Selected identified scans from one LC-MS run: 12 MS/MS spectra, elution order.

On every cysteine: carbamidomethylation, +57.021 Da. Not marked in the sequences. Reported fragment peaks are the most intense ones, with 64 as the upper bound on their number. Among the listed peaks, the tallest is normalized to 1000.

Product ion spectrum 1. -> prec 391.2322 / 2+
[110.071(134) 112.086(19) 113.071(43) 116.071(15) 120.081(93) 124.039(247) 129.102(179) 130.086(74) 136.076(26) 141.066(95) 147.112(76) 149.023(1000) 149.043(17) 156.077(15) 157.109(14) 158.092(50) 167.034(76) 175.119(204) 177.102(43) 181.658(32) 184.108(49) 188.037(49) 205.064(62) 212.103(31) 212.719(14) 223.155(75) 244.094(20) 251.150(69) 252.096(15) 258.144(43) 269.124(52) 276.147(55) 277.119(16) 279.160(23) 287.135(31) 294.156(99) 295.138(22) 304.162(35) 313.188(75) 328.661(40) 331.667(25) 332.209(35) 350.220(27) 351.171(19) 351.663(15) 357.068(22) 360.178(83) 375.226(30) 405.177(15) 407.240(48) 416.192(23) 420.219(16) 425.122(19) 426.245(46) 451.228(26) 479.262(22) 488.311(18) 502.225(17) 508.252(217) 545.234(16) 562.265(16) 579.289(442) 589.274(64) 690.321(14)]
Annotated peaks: y1 +K = 147.11, y3 +VE = 375.23, y4 +I = 488.31, y5²⁺ +H = 313.19, b3 +GVH = 294.16, b4 +I = 407.24, y1-NH3 = 130.09, y2-H2O = 258.14, b3-H2O = 276.15, a2 = 129.10, Imm-H = 110.07
ID: GVHIVEK
Est. probability: 90%
Other contenders: n/a
PTMs: none
Error: +0.6 ppm
Bonds covered: 4 of 6
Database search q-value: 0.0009
Taxon: Mycobacterium tuberculosis

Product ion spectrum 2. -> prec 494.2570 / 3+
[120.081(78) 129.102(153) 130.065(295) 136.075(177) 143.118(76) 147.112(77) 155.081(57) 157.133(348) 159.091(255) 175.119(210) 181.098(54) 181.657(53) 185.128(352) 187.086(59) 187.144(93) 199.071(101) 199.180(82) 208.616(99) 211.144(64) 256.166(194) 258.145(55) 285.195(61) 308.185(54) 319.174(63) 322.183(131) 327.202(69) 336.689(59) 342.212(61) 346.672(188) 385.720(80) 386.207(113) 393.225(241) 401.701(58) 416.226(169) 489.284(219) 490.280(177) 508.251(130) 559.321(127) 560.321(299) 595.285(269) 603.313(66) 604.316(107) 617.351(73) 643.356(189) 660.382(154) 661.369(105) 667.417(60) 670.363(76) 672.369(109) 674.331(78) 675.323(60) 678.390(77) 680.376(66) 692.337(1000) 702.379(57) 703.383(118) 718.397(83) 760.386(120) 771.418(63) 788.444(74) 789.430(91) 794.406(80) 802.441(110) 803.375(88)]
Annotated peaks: y1 +R = 175.12, y2 +F = 322.18, y3 +A = 393.23, y4 +D = 508.25, y5 +S = 595.29, y6 +P = 692.34, y6²⁺ = 346.67, b3 +KGV = 285.20, b4 +G = 342.21, b5 +F = 489.28, b6 +A = 560.32, b7 +T = 661.37, b8 +Q = 789.43, y6-H2O = 674.33, y7-NH3 = 803.38, y7-H2O²⁺ = 401.70, b7-H2O = 643.36, b8-H2O = 771.42, b8-H2O²⁺ = 386.21, Imm-F = 120.08
ID: KGVGFATQPSDAFR
Est. probability: 99%
Other contenders: n/a
PTMs: none
Error: +1.4 ppm
Bonds covered: 11 of 13
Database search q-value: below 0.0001
Taxon: Mycobacterium tuberculosis

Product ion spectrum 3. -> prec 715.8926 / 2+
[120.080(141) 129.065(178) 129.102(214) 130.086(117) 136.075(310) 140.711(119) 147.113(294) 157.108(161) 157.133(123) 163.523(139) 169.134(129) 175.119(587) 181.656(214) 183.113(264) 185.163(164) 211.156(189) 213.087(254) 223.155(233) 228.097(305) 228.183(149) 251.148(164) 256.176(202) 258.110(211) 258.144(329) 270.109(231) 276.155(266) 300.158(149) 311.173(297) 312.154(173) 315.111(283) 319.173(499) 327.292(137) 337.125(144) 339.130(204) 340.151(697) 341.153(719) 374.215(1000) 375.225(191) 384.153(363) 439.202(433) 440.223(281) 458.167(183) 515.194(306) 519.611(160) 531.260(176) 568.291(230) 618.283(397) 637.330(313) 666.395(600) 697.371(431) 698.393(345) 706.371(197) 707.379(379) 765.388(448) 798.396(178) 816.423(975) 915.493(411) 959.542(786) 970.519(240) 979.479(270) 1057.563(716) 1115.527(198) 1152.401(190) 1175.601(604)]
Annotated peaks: y1 +R = 175.12, y3 +AQ = 374.22, y6 +IYD = 765.39, y8 +VD = 979.48, y10 +PV = 1175.60, b2 +RV = 256.18, b6 = 666.40, b9 +IYD = 1057.56, y1-H2O = 157.11, y9-NH3²⁺ = 531.26, a2 = 228.18, prec-NH3²⁺ = 707.38, Imm-Y = 136.08
ID: RVPVVDIYDAQR
Est. probability: 90%
Other contenders: n/a
PTMs: none
Error: +2.0 ppm
Bonds covered: 5 of 11
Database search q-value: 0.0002
Taxon: Mycobacterium tuberculosis

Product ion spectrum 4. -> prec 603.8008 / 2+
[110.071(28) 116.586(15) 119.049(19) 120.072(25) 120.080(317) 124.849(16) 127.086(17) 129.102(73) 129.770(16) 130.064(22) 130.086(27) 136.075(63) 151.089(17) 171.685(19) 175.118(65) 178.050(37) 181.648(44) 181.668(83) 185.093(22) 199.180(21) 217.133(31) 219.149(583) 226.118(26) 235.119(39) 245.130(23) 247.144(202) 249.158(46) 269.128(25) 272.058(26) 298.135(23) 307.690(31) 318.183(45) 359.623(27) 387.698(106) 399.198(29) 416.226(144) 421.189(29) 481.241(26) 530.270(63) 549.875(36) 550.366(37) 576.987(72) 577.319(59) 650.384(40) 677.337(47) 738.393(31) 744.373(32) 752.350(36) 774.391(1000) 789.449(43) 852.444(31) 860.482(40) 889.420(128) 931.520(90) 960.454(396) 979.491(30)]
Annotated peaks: y1 +R = 175.12, y4 +PGS = 416.23, y7 +PFN = 774.39, y7²⁺ = 387.70, y8 +D = 889.42, y9 +A = 960.45, b2 +FV = 247.14, b3 +A = 318.18, b5 +DP = 530.27, b6 +F = 677.34, y4-NH3 = 399.20, a2 = 219.15, int(PF-CO) = 217.13, int(PF) = 245.13, Imm-F = 120.08
ID: FVADPFNPGSR
Est. probability: 99%
Other contenders: n/a
PTMs: none
Error: +3.4 ppm
Bonds covered: 7 of 10
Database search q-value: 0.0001
Taxon: Mycobacterium tuberculosis

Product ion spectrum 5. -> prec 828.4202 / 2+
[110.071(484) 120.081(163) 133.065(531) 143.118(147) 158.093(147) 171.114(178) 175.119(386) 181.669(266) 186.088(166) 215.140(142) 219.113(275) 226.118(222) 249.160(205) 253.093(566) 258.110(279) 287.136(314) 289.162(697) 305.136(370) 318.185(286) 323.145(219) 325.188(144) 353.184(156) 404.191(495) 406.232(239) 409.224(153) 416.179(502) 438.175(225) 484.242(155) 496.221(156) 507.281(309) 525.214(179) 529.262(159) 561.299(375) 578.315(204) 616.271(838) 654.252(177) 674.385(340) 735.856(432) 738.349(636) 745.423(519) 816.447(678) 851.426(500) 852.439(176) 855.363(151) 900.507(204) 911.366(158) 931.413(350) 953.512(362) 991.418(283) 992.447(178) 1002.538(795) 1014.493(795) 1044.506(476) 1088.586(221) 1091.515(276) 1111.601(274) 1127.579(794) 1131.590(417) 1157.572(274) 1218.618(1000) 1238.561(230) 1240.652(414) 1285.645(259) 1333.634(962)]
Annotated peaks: y4 = 406.23, y5 +T = 507.28, y6 +A = 578.32, y7 +C = 738.35, y8 +I = 851.43, y9 +Y = 1014.49, y10 +L = 1127.58, y11 +I = 1240.65, b3 +TGQ = 287.14, b4 +E = 416.18, b5 +I = 529.26
ID: TGQEILYICATGTTK
Est. probability: 99%
Other contenders: n/a
PTMs: only the fixed ones
Error: +1.3 ppm
Bonds covered: 9 of 14
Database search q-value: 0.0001
Taxon: Mycobacterium tuberculosis
Likely co-fragmented peptide: GQHDSEWAAISEVAR/2 at m/z 828.39, with y1 = 175.12, b2 = 186.09, b3 = 323.15, b4 = 438.18, y5 = 561.30, b6 = 654.25, y6 = 674.39, y7 = 745.42, b8 = 911.37, y9 = 1002.54, y11 = 1218.62, y12 = 1333.63

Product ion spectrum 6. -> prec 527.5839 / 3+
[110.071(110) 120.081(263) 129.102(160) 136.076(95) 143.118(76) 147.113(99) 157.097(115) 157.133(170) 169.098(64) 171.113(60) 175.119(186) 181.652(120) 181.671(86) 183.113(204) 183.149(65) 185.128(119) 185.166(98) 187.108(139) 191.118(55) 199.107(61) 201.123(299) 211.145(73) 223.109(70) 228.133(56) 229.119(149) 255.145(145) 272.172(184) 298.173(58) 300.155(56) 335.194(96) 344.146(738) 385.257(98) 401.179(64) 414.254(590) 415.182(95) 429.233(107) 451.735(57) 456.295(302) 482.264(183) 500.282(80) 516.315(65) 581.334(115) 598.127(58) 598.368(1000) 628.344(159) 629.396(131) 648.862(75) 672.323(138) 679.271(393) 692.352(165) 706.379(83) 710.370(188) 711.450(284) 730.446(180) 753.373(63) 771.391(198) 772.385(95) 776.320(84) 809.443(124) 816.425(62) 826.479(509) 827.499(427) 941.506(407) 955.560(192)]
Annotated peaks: y1 +R = 175.12, y5 = 692.35, y7²⁺ +PL = 451.74, b3 +RED = 401.18, b5 +YD = 679.27, b6 +P = 776.32, y4-CH4SO = 500.28, y5-CH4SO = 628.34, Imm-Y = 136.08
ID: REDYDPLQELM(ox)R
Est. probability: 90%
Other contenders: n/a
PTMs: oxidation on M11
Error: -0.1 ppm
Bonds covered: 5 of 11
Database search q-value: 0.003
Taxon: Mycobacterium tuberculosis
Likely co-fragmented peptide: LDDLAAALPR/2 at m/z 527.80, with b2 = 229.12, y2 = 272.17, b3 = 344.15, y3 = 385.26, y4 = 456.30, y6 = 598.37, y7 = 711.45, y8 = 826.48, y9 = 941.51

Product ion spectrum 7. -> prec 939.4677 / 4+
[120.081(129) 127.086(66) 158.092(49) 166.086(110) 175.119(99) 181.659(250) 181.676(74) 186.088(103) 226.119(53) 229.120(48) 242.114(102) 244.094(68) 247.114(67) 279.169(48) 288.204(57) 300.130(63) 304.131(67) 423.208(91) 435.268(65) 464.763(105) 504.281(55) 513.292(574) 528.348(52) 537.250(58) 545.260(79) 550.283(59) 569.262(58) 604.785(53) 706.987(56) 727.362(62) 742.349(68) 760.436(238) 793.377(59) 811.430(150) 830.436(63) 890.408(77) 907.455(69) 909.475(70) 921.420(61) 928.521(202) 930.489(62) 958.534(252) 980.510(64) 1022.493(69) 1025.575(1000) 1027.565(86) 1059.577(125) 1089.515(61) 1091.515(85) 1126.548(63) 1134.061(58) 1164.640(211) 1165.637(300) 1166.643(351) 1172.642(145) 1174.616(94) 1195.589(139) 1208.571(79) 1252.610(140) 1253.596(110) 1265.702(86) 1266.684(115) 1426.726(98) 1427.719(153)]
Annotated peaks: y1 +R = 175.12, y8 = 760.44, y10 +PA = 928.52, y10²⁺ = 464.76, y11 +P = 1025.58, y11²⁺ = 513.29, y12 +F = 1172.64, b2 +NA = 186.09, b3 +N = 300.13, b10 = 1022.49, y11-H2O²⁺ = 504.28, b11-H2O = 1091.52, a2 = 158.09, Imm-F = 120.08
ID: NANPPNAELTSVANTPQSYWLDQAFPPATVGGTVAR
Est. probability: 90%
Other contenders: n/a
PTMs: none
Error: +0.8 ppm
Bonds covered: 8 of 35
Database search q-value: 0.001
Taxon: Mycobacterium tuberculosis

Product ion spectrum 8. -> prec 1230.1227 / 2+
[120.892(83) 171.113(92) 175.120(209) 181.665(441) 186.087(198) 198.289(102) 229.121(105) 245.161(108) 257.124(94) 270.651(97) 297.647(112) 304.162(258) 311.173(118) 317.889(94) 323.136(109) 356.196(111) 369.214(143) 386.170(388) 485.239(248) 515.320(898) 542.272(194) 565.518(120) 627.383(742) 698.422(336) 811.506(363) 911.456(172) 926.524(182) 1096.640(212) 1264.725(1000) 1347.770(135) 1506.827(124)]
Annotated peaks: y1 +R = 175.12, y2 +E = 304.16, y5 +PIL = 627.38, y6 +A = 698.42, y7 +L = 811.51, y8 +D = 926.52, y10 +GL = 1096.64, y12 +PA = 1264.73, b2 +LG = 171.11, b4 +GQ = 356.20, b5 +W = 542.27, y13-CH4SO = 1347.77, int(LD) = 229.12
ID: LGGQWGGAYGTM(ox)PAGLDLAPILER
Est. probability: 90%
Other contenders: n/a
PTMs: oxidation on M12
Error: -0.3 ppm
Bonds covered: 11 of 23
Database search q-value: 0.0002
Taxon: Mycobacterium tuberculosis
Likely co-fragmented peptide: NAAEVVNDQAWIEDEFIPTVAK/2 at m/z 1230.11, with b2 = 186.09, b3 = 257.12, b4 = 386.17, b5 = 485.24, y5 = 515.32

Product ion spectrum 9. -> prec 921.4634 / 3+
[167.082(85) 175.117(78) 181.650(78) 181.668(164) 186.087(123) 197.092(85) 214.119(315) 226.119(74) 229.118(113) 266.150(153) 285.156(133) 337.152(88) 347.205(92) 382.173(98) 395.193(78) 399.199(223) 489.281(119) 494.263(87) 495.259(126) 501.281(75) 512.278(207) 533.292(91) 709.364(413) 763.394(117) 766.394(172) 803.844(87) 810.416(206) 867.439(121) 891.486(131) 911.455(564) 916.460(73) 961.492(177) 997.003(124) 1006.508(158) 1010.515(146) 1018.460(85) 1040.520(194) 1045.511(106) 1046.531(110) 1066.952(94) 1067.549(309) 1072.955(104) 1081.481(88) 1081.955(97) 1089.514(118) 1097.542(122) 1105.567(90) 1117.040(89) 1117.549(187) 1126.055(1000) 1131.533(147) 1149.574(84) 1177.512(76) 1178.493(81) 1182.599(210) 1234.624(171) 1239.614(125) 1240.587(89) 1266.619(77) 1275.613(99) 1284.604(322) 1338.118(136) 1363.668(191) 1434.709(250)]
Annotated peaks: y1 +R = 175.12, y3 +AT = 347.21, y4 +W = 533.29, y6 +MV = 763.39, y7 +K = 891.49, y8 +D = 1006.51, y9 +V = 1105.57, y10 +E = 1234.62, y11 +E = 1363.67, y12 +A = 1434.71, y17²⁺ = 961.49, y18²⁺ +A = 997.00, y19²⁺ +S = 1040.52, y20²⁺ +N = 1097.54, y21²⁺ +G = 1126.06, y22²⁺ +I = 1182.60, y23²⁺ +N = 1239.61, b2 +VN = 214.12, b3 +A = 285.16, b4 +N = 399.20, b5 +I = 512.28, y21-H2O²⁺ = 1117.04, y21-NH3²⁺ = 1117.55, y24-NH3²⁺ = 1266.62, b2-NH3 = 197.09, b4-NH3 = 382.17, b5-H2O = 494.26, b5-NH3 = 495.26, int(NA) = 186.09, int(EV) = 229.12
ID: VNANIGNSAVTSSIAEEVDKMVWATR
Est. probability: 99%
Other contenders: n/a
PTMs: none
Error: -0.8 ppm
Bonds covered: 18 of 25
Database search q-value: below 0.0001
Taxon: Mycobacterium tuberculosis

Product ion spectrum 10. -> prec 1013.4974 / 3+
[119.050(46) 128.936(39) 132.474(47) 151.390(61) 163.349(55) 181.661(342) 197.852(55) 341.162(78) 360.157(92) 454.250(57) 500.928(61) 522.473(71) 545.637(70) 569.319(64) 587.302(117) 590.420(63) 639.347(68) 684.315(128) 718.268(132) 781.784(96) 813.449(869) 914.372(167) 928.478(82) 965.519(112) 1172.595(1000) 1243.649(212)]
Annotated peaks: y7 = 813.45, y8 +D = 928.48, y10 +PF = 1172.60, y11 +A = 1243.65, b6 = 718.27, b8 +PV = 914.37, b12²⁺ = 684.32, int(GPW) = 341.16, int(PFD) = 360.16, int(GPWI) = 454.25
ID: GHDTFCPVGPWIVTDLAPFDPADLELR
Est. probability: 90%
Other contenders: n/a
PTMs: only the fixed ones
Error: +2.0 ppm
Bonds covered: 7 of 26
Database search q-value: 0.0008
Taxon: Mycobacterium tuberculosis

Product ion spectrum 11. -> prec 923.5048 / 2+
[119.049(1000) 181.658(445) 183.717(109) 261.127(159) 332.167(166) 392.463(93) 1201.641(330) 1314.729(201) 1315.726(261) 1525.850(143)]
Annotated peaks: y11 = 1201.64, y12 +I = 1314.73, b2 +M(ox)L = 261.13, b3 +A = 332.17, y12 iso1 = 1315.73
ID: M(ox)LASLIEEAVTIGDLVR
Est. probability: 90%
Other contenders: n/a
PTMs: oxidation on M1
Error: +1.8 ppm
Bonds covered: 4 of 16
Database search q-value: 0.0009
Taxon: Mycobacterium tuberculosis

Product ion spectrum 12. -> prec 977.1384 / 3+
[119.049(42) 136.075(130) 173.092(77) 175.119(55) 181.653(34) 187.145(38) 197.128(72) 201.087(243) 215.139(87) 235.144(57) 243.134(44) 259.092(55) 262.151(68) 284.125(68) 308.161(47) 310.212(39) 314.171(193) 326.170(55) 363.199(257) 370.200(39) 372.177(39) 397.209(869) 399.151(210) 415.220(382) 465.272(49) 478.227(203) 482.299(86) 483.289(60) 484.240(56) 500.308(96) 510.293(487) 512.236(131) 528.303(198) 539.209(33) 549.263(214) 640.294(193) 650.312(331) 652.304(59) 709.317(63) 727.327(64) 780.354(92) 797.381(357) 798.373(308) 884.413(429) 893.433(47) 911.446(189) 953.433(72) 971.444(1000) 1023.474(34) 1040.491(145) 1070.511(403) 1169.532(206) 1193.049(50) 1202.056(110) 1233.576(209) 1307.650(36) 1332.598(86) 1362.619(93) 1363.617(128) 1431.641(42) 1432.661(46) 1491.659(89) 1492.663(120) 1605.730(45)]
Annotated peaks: y1 +R = 175.12, y2 +S = 262.15, y3 +T = 363.20, y4 +D = 478.23, y5 +A = 549.26, y6 +T = 650.31, y7 +F = 797.38, y8 +S = 884.41, y9 +S = 971.44, y10 +V = 1070.51, y11 +Y = 1233.58, y12 +E = 1362.62, y13 +E = 1491.66, b2 +AE = 201.09, b3 +L = 314.17, b4 +T = 415.22, b5 +I = 528.30, y7-NH3 = 780.35, y9-H2O = 953.43, y22-NH3²⁺ = 1193.05, b4-H2O = 397.21, b5-H2O = 510.29, b13-H2O = 1307.65, a2 = 173.09, a5 = 500.31, int(LT-CO) = 187.15, int(LT-H2O) = 197.13, int(LT) = 215.14, int(EL) = 243.13, int(EE) = 259.09, int(PAD) = 284.13, int(IEE) = 372.18, int(PADD) = 399.15, int(PADDI) = 512.24, int(PADDIQ) = 640.29, Imm-Y = 136.08, y12 iso1 = 1363.62, y13 iso1 = 1492.66
ID: AELTIPADDIQSAIEEYVSSFTADTSR
Est. probability: 99%
Other contenders: n/a
PTMs: none
Error: +2.0 ppm
Bonds covered: 17 of 26
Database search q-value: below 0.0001
Taxon: Mycobacterium tuberculosis

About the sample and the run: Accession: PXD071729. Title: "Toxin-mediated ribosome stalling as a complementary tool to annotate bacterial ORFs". Biological source: Mycobacterium tuberculosis H37Rv. Cleavage enzyme: trypsin. Recorded on Orbitrap Eclipse.